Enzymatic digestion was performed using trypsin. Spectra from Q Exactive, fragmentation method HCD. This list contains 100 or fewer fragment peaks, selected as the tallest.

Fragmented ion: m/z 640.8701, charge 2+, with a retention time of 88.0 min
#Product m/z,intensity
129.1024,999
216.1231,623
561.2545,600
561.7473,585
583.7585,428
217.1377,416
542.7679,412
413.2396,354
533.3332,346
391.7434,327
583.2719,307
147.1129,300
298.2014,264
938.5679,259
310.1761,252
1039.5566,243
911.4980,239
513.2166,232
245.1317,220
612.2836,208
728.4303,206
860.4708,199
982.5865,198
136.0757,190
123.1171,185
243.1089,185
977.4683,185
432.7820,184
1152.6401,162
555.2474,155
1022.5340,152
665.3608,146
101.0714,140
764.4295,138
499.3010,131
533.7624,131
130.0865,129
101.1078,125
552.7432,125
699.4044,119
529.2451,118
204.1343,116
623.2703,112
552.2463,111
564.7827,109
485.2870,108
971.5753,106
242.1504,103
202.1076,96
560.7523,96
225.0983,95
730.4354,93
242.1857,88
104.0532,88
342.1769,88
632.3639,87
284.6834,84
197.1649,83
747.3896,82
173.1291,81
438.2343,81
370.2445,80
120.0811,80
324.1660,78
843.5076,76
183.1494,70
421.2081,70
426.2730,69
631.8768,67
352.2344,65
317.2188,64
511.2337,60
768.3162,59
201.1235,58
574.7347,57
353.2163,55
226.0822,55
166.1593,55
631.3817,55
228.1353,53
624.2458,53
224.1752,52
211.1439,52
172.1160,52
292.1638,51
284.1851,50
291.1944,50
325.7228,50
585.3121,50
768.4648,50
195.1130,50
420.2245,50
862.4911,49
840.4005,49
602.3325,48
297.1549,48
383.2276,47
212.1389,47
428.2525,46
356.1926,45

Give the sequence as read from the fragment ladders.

The precursor ion (m/z 640.8701, charge 2+) has a neutral mass of 1279.726 Da.

From the C-terminus, the y series, with water plus one proton (19.018) as its origin:
y1 147.1129: +128.0951 = K
y2 310.1761: +163.0632 = Y
y3 438.2343: +128.0582 = Q
y5 665.3608: +227.1265 = perhaps A + R, or L/I + N, or Q + V (order unknown)
y6 764.4295: +99.0687 = V
y7 911.4980: +147.0685 = F
y8 1039.5566: +128.0586 = Q
y9 1152.6401: +113.0835 = L/I
Step from the final y ion to the whole peptide (MH+): 128.09 = K

We read the b series from the N-terminus, starting from a proton (1.007):
b2 242.1857: +241.1784 = perhaps K + L/I (order unknown)
b3 370.2445: +128.0588 = Q
b? 843.5076: +473.2631 = an unresolved gap
b? 971.5753: +128.0677 = Q
Beyond the last b ion, up to the whole peptide (MH+, less water): 291.15 = perhaps K + Y (order unknown)

That gives KLQFV[227.1265]QYK; these steps do not settle the rest. Each L may be isoleucine.

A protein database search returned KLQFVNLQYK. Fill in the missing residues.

Gap 227.1265 -> NL (227.127)
Total: 1279.729 Da calculated, 1279.726 Da from the precursor.

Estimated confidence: 99%
Peak assignments: 129.1024 (y1-H2O) | 147.1129 (y1) | 310.1761 (y2) | 1039.5566 (y8) | 911.4980 (y7) | 136.0757 (immonium Y) | 1152.6401 (y9) | 1022.5340 (y8-NH3) | 665.3608 (y5) | 101.0714 (immonium Q) | 764.4295 (y6) | 499.3010 (b4-H2O) | 130.0865 (y1-NH3) | 101.1078 (a1) | 971.5753 (b8) | 242.1857 (b2) | 632.3639 (precursor-NH3^2+) | 438.2343 (y3) | 370.2445 (b3) | 120.0811 (immonium F) | 843.5076 (b7) | 421.2081 (y3-NH3) | 352.2344 (b3-H2O) | 353.2163 (b3-NH3) | 224.1752 (b2-H2O) | 292.1638 (y2-H2O) | 420.2245 (y3-H2O) | 356.1926 (NLQ internal)